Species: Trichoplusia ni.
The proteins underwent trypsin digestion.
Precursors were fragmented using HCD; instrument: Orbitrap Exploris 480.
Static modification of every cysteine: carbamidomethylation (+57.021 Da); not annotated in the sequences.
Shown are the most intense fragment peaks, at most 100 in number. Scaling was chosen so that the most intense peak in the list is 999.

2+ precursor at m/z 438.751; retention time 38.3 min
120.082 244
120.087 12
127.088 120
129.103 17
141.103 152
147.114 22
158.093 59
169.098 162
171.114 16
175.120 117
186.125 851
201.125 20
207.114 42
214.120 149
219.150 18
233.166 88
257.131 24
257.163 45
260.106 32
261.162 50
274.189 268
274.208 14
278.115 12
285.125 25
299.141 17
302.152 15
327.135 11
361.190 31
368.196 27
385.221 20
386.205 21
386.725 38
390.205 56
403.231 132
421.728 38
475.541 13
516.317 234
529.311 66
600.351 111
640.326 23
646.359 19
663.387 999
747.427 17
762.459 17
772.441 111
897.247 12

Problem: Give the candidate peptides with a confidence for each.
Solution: NVFIEVR
Assignment confidence: 99%

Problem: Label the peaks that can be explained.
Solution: 120.082: imm F; 158.093: y1-NH3; 175.120: y1; 186.125: a2; 214.120: b2; 233.166: internal-FI-CO; 257.163: y2-NH3; 261.162: internal-FI; 274.189: y2; 361.190: b3; 385.221: y3-H2O; 386.205: y3-NH3; 390.205: internal-FIE; 403.231: y3; 516.317: y4; 646.359: y5-NH3; 663.387: y5; 762.459: y6